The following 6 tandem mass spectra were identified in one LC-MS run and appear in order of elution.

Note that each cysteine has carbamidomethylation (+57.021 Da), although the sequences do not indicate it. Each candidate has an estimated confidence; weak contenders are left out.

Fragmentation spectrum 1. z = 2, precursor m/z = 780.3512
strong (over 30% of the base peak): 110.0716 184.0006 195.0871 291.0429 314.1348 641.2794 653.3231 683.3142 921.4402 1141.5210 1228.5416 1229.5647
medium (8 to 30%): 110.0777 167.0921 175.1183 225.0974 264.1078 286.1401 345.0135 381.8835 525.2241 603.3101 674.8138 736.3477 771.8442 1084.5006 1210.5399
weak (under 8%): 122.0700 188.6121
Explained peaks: 175.1183 is y1; 736.3477 is y7; 921.4402 is y9; 1084.5006 is y10; 1141.5210 is y11; 1228.5416 is y12; 683.3142 is y13^2; 195.0871 is b2; 1210.5399 is y12-H2O; 314.1348 is b3-H2O; 167.0921 is a2; 771.8442 is p-NH3^2; 225.0974 is HS internal; 110.0716 is immonium H
Peptide candidates: {"HGHSGYGQSTQTGSR": 0.99}
Monoisotopic mass: 1558.6873 Da
Protein: Filaggrin-2 (FLG2, Q5D862)
Order not shown by the fragments: H1-G2, G7-Q8, S9-S14

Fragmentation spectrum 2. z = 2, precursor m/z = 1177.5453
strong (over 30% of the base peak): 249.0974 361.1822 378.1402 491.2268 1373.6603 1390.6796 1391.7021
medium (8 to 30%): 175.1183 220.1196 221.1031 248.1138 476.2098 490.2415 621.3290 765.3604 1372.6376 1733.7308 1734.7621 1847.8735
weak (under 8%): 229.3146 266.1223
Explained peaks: 175.1183 is y1; 361.1822 is y3; 476.2098 is y4; 1733.7308 is y15; 266.1223 is b2; 621.3290 is b5; 248.1138 is b2-H2O; 249.0974 is b2-NH3; 378.1402 is b3-NH3; 490.2415 is b4-H2O; 491.2268 is b4-NH3
Peptide candidates: {"QHELLSQEQSVNQLEDDGER": 0.90}
Monoisotopic mass: 2353.0782 Da
Protein: Envoplakin (EVPL, Q92817)
Order not shown by the fragments: Q1-H2, E3-L5, S6-D16, G18-E19

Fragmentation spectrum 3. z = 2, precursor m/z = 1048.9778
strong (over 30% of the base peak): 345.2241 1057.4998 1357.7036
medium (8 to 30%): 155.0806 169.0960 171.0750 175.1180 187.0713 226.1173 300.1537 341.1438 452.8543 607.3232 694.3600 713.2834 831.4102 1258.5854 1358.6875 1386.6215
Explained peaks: 175.1180 is y1; 345.2241 is y3; 607.3232 is y5; 694.3600 is y6; 831.4102 is y7; 1057.4998 is y9; 1386.6215 is y12; 187.0713 is b2; 300.1537 is b3; 155.0806 is GP internal; 169.0960 is PA internal; 226.1173 is GPA internal; 341.1438 is DGPA internal; 713.2834 is PEHSFD internal
Peptide candidates: {"DALDGPAAEAEPEHSFDGLR": 0.90}
Monoisotopic mass: 2095.9447 Da
Protein: Plectin (PLEC, Q15149)
Order not shown by the fragments: D1-A2, D4-A8, E9-E11, P12-E13, F16-D17, G18-L19

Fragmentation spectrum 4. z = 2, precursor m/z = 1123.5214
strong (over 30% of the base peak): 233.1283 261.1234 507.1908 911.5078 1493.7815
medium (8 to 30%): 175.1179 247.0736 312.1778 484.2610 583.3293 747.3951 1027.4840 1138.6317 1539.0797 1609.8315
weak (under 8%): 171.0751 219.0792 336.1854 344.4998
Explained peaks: 175.1179 is y1; 312.1778 is y2; 484.2610 is y4; 583.3293 is y5; 911.5078 is y9; 1138.6317 is y11; 1493.7815 is y15; 747.3951 is y15^2; 247.0736 is b2; 507.1908 is b4; 219.0792 is a2; 233.1283 is PY-CO internal; 261.1234 is PY internal
Peptide candidates: {"DMPYMDPSGNNLGTAVVTAHR": 0.90}
Monoisotopic mass: 2245.0256 Da
Protein: Collagen alpha-1(VII) chain (COL7A1, Q02388)
Order not shown by the fragments: D1-M2, P3-Y4, M5-D6, P7-N10, N11-L12, G13-V16, T18-A19

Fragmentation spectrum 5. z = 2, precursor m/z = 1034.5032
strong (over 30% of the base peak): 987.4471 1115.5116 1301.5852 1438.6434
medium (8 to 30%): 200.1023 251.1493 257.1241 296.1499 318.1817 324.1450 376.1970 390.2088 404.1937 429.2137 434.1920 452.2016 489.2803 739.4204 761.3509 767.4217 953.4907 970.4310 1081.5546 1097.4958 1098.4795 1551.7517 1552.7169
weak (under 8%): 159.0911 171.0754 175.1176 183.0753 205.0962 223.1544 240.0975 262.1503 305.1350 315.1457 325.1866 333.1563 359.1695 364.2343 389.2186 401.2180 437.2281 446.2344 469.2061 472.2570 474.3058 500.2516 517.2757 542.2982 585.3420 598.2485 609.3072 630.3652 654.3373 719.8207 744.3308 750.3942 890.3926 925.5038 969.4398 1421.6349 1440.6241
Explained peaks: 175.1176 is y1; 262.1503 is y2; 390.2088 is y3; 761.3509 is y7; 890.3926 is y8; 987.4471 is y9; 1115.5116 is y10; 1301.5852 is y11; 1438.6434 is y12; 719.8207 is y12^2; 200.1023 is b2; 257.1241 is b3; 404.1937 is b4; 517.2757 is b5; 630.3652 is b6; 767.4217 is b7; 953.4907 is b8; 1081.5546 is b9; 654.3373 is b11^2; 744.3308 is y7-NH3; 969.4398 is y9-H2O; 970.4310 is y9-NH3; 1097.4958 is y10-H2O; 1098.4795 is y10-NH3; 183.0753 is b2-NH3; 240.0975 is b3-NH3; 500.2516 is b5-NH3; 750.3942 is b7-NH3; 376.1970 is a4; 489.2803 is a5; 739.4204 is a7; 925.5038 is a8; 205.0962 is GF internal; 223.1544 is LH-CO internal; 251.1493 is LH internal; 296.1499 is HW-CO internal; 315.1457 is WQ internal; 318.1817 is GFL internal; 324.1450 is HW internal; 333.1563 is QGF internal; 364.2343 is LLH internal; 437.2281 is LHW internal; 452.2016 is HWQ internal; 469.2061 is PEGGQ internal; 598.2485 is PEGGQE internal; 159.0911 is immonium W
Peptide candidates: {"AQGFLLHWQPEGGQEQSR": 0.99}
Monoisotopic mass: 2066.9922 Da
Protein: Collagen alpha-1(VII) chain (COL7A1, Q02388)
Order not shown by the fragments: A1-Q2, G12-E15

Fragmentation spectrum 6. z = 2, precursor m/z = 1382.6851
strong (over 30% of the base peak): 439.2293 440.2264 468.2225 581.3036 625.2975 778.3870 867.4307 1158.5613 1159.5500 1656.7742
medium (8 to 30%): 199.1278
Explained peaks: 439.2293 is y3; 625.2975 is y5; 1158.5613 is y9; 1656.7742 is y14; 468.2225 is b5; 581.3036 is b6; 867.4307 is b9; 778.3870 is b8-H2O; 440.2264 is a5
Peptide candidates: {"ATASHLSQALQAALQDYELQADTYR": 0.90}
Monoisotopic mass: 2763.3464 Da
Protein: Envoplakin (EVPL, Q92817)
Order not shown by the fragments: A1-H5, S7-A9, L10-Q11, A12-D16, Y17-Q20, A21-D22, T23-R25

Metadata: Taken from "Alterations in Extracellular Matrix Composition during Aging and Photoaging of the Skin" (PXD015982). Sample origin: Homo sapiens. Conditions of this sample: material: skin, hip. Enzyme: trypsin. Mass spectrometer: LTQ Orbitrap Velos.